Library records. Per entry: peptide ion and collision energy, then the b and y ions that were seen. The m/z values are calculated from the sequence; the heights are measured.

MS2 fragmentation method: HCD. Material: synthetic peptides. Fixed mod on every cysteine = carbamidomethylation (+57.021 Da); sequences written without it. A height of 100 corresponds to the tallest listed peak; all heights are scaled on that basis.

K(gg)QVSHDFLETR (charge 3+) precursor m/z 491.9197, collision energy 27
405.209=100% y3
552.278=86% y9^2
276.167=85% y2
518.293=83% y4
665.362=82% y5
780.389=81% y6
459.227=39% y7^2
502.743=37% y8^2
616.307=31% y10^2
478.733=21% b7^2
347.685=18% b5^2
470.272=18% b3
1004.480=15% y8
557.304=12% b4
175.119=11% y1
371.204=11% b2
599.796=10% b9^2
535.275=8% b8^2
917.448=8% y7
1103.548=8% y9
809.390=6% b6
956.458=6% b7
333.184=3% y5^2
694.363=3% b5
259.650=2% y4^2

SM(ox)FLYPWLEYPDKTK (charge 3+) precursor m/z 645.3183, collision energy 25
850.440=100% y13^2
638.832=75% y10^2
720.364=58% y11^2
235.075=54% b2
588.335=31% y5
776.906=27% y12^2
880.441=25% y7
382.143=22% b3
1276.657=20% y10
751.398=19% y6
993.525=14% y8
658.291=13% b5
495.227=10% b4
941.423=9% b7
376.203=7% y6^2
376.255=6% y3
755.343=6% b6
497.266=5% y8^2
294.671=4% y5^2
1179.604=4% y9
147.113=3% y1
248.160=3% y2
440.724=2% y7^2
590.306=2% y9^2
1054.507=2% b8
1183.549=2% b9
1439.721=2% y11
491.282=1% y4

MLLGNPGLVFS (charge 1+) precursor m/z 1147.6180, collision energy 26
619.345=100% y6
895.507=27% b9
796.439=21% b8
529.280=12% b5
683.354=8% b7
1042.575=8% b10
245.132=4% b2
733.388=4% y7
626.333=3% b6
358.216=2% b3
415.237=2% b4
903.493=2% y9
790.409=1% y8

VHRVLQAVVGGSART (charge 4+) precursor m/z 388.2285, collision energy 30
402.746=100% b7^2
548.279=66% y6
367.227=62% b6^2
804.484=31% b7
452.280=25% b8^2
347.204=22% y3
434.236=18% y4
491.257=18% y5
647.347=9% y7
733.447=9% b6
217.622=6% y4^2
276.167=6% y2
605.388=6% b5
903.552=5% b8
303.198=4% b5^2
120.066=2% y1
246.132=2% y5^2
393.236=2% b3

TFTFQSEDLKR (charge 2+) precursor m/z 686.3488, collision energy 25
562.291=100% y9^2
1123.574=57% y9
747.400=50% y6
249.123=43% b2
875.458=43% y7
1022.527=36% y8
350.171=21% b3
175.119=14% y1
511.767=14% y8^2
635.825=14% y10^2
660.367=14% y5
416.298=7% y3

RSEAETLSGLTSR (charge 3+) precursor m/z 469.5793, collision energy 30
620.336=100% y6
674.310=67% b6
533.304=53% y5
573.263=37% b5
363.199=29% y3
787.394=17% b7
476.283=14% y4
733.420=12% y7
175.119=11% y1
444.220=11% b4
931.448=8% b9
337.659=7% b6^2
373.183=7% b3
262.151=5% y2
437.717=5% b8^2
310.672=4% y6^2
834.468=2% y8
874.427=2% b8

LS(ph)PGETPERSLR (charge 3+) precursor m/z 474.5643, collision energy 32
522.775=100% y9^2
571.302=95% y10^2
429.743=30% y7^2
175.119=14% y1
281.090=12% b2
494.265=10% y8^2
379.219=7% y6^2
266.172=4% y4^2
531.336=3% y4
375.235=2% y3
757.432=2% y6
288.203=1% y2

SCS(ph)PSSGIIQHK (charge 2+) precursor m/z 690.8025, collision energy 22
966.537=100% y9
567.271=54% y10^2
415.068=50% b3
248.070=45% b2
483.772=31% y9^2
525.314=29% y4
284.172=23% y2
695.420=23% y6
412.230=20% y3
782.452=18% y7
1133.535=17% y10
647.286=15% y11^2
147.113=12% y1
1234.492=12% b11
617.750=8% b11^2
869.484=8% y8
969.375=8% b9
638.398=5% y5
856.291=5% b8

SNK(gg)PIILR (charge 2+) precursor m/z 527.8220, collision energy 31
611.424=100% y5
444.220=21% b3
427.285=13% y6^2
853.562=11% y6
175.119=6% y1
288.203=6% y2
401.287=5% y3
202.082=4% b2
514.371=4% y4
271.140=2% b4^2
484.306=2% y7^2
306.216=1% y5^2

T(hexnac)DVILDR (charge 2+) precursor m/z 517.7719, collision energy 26
615.382=100% y5
516.314=51% y4
403.230=35% y3
175.119=34% y1
730.409=8% y6
290.146=7% y2
308.195=5% y5^2

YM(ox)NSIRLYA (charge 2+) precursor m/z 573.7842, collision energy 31
836.462=100% y7
722.420=19% y6
311.106=12% b2
391.187=12% b6^2
522.303=12% y4
635.388=11% y5
983.498=11% y8
894.450=8% b7
253.118=7% y2
781.366=7% b6
447.729=6% b7^2
425.149=3% b3
492.253=3% y8^2
366.202=2% y3
512.181=1% b4